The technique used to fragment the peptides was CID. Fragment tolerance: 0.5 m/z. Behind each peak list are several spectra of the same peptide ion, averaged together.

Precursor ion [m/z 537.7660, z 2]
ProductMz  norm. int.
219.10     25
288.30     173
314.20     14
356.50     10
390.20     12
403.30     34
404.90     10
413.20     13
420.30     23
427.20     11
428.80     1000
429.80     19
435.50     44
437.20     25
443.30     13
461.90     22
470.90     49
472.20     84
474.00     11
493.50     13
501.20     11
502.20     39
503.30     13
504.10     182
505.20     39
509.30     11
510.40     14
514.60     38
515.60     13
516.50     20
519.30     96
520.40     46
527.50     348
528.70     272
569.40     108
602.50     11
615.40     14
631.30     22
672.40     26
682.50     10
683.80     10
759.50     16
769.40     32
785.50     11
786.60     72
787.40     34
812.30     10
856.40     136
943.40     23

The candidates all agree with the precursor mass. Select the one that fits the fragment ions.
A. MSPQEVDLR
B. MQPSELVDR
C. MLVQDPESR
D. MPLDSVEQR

A, peptide MSPQEVDLR.

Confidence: 0.99
Identified fragments:
219.10 b_2
288.30 y_2
403.30 y_3
428.80 y_7^2
472.20 y_8^2
502.20 y_4
503.30 y_4 M+1
631.30 y_5
672.40 b_6
769.40 b_7-18
856.40 y_7
943.40 y_8